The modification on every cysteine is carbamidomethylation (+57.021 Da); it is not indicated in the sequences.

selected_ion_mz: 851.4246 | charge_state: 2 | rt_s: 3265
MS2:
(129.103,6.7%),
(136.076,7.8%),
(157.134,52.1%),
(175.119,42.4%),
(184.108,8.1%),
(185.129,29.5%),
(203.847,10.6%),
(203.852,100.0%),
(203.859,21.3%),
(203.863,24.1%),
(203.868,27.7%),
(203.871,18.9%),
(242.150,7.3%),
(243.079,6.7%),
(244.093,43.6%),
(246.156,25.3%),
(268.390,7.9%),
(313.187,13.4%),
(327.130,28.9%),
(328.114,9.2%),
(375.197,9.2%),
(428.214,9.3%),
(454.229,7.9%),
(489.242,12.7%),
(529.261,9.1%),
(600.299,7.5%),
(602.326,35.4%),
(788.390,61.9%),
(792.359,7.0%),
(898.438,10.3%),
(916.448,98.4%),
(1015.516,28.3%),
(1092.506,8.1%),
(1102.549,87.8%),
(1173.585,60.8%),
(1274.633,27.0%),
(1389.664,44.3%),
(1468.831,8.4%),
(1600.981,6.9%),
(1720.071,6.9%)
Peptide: ALQDTASVQGELNEAR, 99%
PTMs: none; Precursor error: +1.0 ppm; Share of listed intensity explained: 69%; Bond coverage: 13 of 15; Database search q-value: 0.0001; Neutral mass: 1700.835 Da; Residues whose order the peaks leave open: A1-L2, G10-E11
Interpreted peaks: [(157.134, "a2"), (175.119, "y1"), (185.129, "b2"), (242.150, "int(LQ)"), (244.093, "int(QD)"), (246.156, "y2"), (313.187, "b3"), (375.197, "y3"), (428.214, "b4"), (489.242, "y4"), (529.261, "b5"), (600.299, "b6"), (602.326, "y5"), (788.390, "y7"), (898.438, "y8-H2O"), (916.448, "y8"), (1015.516, "y9"), (1102.549, "y10"), (1173.585, "y11"), (1274.633, "y12"), (1389.664, "y13")]

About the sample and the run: Protein digestion was performed with trypsin. MS used: Q Exactive.